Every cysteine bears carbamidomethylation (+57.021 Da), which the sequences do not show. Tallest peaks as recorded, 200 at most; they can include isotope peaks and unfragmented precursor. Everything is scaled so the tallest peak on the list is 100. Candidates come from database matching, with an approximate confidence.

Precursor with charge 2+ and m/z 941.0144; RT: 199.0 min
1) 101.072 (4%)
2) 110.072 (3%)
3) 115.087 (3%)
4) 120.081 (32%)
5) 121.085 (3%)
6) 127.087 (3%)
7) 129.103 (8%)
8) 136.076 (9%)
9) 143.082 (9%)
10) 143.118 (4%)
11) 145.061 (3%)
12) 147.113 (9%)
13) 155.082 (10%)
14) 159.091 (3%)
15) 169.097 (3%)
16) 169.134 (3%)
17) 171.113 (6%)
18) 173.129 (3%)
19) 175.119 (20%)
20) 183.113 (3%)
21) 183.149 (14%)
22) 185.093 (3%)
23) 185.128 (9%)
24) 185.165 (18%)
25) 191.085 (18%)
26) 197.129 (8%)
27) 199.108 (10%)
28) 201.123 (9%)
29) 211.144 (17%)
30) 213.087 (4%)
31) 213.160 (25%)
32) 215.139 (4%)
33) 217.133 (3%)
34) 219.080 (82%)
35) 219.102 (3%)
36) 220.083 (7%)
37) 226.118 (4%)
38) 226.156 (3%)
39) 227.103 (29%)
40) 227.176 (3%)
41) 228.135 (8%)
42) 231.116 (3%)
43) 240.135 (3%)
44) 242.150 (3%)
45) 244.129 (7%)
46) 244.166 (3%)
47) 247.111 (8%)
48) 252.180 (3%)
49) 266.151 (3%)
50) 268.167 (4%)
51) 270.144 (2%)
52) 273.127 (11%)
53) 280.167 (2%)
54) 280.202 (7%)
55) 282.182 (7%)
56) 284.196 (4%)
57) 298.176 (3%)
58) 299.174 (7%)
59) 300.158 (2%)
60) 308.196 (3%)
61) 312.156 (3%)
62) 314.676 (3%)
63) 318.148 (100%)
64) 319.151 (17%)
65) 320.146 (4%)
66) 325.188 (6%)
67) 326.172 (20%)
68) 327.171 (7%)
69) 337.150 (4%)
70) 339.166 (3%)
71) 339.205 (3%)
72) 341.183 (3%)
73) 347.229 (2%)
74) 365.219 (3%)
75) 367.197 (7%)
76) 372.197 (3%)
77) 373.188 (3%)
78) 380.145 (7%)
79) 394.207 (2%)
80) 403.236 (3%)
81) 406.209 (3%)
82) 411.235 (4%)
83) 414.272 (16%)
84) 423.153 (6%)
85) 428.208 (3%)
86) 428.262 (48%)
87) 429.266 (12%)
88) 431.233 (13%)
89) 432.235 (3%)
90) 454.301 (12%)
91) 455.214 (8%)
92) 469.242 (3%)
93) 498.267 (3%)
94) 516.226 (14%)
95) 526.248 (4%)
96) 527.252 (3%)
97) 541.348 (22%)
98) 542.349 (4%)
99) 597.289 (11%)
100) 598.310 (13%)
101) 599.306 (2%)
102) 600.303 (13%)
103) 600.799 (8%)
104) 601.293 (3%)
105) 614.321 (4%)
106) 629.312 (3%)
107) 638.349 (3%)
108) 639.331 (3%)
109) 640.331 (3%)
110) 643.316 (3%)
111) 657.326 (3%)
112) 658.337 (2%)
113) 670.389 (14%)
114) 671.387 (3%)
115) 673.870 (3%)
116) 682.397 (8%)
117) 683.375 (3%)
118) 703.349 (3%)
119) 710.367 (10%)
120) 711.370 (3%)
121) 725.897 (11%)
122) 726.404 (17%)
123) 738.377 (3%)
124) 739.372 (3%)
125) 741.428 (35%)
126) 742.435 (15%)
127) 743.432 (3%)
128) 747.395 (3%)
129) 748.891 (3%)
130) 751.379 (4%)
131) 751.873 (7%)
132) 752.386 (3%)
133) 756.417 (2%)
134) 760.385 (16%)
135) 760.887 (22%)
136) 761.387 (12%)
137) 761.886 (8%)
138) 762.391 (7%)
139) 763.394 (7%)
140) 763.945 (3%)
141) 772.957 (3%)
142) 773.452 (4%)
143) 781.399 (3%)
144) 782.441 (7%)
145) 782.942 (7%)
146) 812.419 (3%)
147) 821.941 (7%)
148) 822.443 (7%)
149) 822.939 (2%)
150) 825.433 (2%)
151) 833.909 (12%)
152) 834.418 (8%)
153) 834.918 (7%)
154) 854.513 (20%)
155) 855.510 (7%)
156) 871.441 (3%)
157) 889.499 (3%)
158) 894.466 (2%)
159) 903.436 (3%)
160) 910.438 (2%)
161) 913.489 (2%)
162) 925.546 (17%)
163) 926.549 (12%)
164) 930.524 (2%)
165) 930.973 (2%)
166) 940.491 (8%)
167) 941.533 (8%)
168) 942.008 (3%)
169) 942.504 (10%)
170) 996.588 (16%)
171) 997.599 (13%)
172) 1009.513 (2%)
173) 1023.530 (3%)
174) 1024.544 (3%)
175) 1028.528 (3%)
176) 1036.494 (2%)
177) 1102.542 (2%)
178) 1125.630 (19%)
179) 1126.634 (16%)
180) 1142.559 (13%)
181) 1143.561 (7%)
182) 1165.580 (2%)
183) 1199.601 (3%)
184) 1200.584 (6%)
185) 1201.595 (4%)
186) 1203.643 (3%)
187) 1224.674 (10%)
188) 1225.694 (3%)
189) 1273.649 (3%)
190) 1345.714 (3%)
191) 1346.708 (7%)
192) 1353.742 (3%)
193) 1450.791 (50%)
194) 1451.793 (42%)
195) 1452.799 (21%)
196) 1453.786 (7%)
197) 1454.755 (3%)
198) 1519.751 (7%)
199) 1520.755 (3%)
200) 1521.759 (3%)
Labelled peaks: 175.119 is y1 +R, 428.262 is y4 +PGV, 541.348 is y5 +I, 670.389 is y6 +E, 741.428 is y7 +A, 854.513 is y8 +L, 925.546 is y9 +A, 996.588 is y10 +A, 1125.630 is y11 +E, 1353.742 is y13 +EV, 1450.791 is y14 +P, 725.897 is y14^2, 782.441 is y15^2 +L, 219.080 is b2 +SM, 318.148 is b3 +V, 431.233 is b4 +L, 657.326 is b6 +PE, 411.235 is y4-17, 1009.513 is b10-18, 191.085 is a2, 403.236 is a4, 115.087 is internal-AA-28, 127.087 is internal-PG-28, 143.082 is internal-AA, 155.082 is internal-PG, 183.149 is internal-LP-28, 185.128 is internal-AL, 185.165 is internal-VL-28, 199.108 is internal-PE-28, 211.144 is internal-LP, 213.160 is internal-VL, 227.103 is internal-PE, 231.116 is internal-MV, 268.167 is internal-IPG, 300.158 is internal-VEA, 326.172 is internal-PEV, 455.214 is internal-PEVE, 526.248 is internal-PEVEA, 597.289 is internal-PEVEAA, 220.083 is b2 iso1, 319.151 is b3 iso1, 429.266 is y4 iso1, 432.235 is b4 iso1, 542.349 is y5 iso1, 671.387 is y6 iso1, 726.404 is y14^2 iso1, 742.435 is y7 iso1, 782.942 is y15^2 iso1, 855.510 is y8 iso1, 926.549 is y9 iso1, 997.599 is y10 iso1, 1126.634 is y11 iso1, 1451.793 is y14 iso1, 1452.799 is y14 iso2
Putative peptide: SMVLPEVEAALAEIPGVR, 99%
Elemental formula: C83H141N21O26S | Bond coverage: 14 of 17 | From protein: Isochorismatase domain-containing protein 1 (ISOC1, Q96CN7) | Protein positions: 186-203 | Organism: Homo sapiens | Precursor neutral mass: 1880.014 Da | Residues whose order the peaks leave open: S1-M2, P15-V17

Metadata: Organism(s): Homo sapiens. Conditions of this sample: material: prostate tissue, FFPE radical prostatectomy; method: Super-SILAC spike-in standard, Q Exactive; extract: whole cell protein extract, FASP digest, SAX fractionation. These are HCD spectra.